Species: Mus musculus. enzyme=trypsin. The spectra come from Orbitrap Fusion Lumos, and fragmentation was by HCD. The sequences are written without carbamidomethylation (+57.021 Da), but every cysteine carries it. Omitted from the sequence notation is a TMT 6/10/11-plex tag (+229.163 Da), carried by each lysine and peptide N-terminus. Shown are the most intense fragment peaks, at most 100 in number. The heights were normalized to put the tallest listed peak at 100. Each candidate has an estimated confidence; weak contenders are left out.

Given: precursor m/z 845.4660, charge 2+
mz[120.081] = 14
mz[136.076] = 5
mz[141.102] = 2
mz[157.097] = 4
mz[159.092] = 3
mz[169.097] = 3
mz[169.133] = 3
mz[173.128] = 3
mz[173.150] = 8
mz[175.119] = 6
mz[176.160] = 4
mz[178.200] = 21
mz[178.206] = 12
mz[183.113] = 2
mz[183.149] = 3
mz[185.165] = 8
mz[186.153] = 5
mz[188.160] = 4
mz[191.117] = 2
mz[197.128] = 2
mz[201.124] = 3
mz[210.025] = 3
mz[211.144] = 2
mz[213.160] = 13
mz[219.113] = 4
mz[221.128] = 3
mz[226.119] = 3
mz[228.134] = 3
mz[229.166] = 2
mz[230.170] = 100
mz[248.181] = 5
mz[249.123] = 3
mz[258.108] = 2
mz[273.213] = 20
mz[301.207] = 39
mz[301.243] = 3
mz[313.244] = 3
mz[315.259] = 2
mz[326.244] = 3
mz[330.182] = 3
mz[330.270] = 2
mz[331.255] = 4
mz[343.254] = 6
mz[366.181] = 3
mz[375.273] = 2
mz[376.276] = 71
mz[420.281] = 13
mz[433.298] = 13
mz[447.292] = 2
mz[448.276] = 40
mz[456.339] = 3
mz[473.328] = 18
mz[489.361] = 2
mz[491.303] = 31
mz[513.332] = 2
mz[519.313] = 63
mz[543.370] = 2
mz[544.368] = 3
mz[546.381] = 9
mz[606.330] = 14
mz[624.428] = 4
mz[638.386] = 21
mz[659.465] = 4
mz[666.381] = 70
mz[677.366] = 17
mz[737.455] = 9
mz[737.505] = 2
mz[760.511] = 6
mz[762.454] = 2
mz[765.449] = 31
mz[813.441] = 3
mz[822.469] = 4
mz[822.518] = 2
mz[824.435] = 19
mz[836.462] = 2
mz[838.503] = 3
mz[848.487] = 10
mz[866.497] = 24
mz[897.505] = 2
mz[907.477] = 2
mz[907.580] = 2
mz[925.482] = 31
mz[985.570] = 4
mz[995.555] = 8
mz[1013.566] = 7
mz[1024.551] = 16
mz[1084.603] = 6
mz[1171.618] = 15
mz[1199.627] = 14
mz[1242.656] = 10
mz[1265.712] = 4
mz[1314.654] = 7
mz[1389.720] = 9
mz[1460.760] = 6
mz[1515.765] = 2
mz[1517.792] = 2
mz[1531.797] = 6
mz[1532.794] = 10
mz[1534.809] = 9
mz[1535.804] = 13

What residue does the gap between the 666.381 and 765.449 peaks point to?
The distance between the peaks is 99.068, which fits the residue mass of valine (V), 99.068.

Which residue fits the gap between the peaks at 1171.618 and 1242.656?
Here the gap is 71.038, a match for alanine (A) with its residue mass of 71.037.

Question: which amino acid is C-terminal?
Residue: lysine (K).

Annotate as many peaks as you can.
376.276 y1+ +K
491.303 y2+ +D
606.330 y3+ +D
677.366 y4+ +A
824.435 y5+ +F
925.482 y6+ +T
1024.551 y7+ +V
1171.618 y8+ +F
1242.656 y9+ +A
1389.720 y10+ +F
301.207 b1+ +A
448.276 b2+ +F
519.313 b3+ +A
666.381 b4+ +F
765.449 b5+ +V
866.497 b6+ +T
1013.566 b7+ +F
1084.603 b8+ +A
1199.627 b9+ +D
1314.654 b10+ +D
907.477 y6-H2O+
848.487 b6-H2O+
995.555 b7-H2O+
273.213 a1+
420.281 a2+
638.386 a4+
737.455 a5+
838.503 a6+
985.570 a7+
836.462 prec-H2O++
173.128 int. VT-CO
183.113 int. VT-H2O
191.117 int. FA-CO
201.124 int. VT
219.113 int. FA
221.128 int. TF-CO
249.123 int. TF
366.181 int. FAF
120.081 imm(F)
230.170 intact tag

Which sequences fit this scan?
AFAFVTFADDK
P(correct): 99%

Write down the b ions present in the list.
b1, b2, b3, b4, b5, b6, b7, b8, b9 and b10.

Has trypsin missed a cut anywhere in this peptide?
No missed cleavages.

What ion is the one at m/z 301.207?
mz=301.207; ion=b1+; description=the first residue (A), charge 1+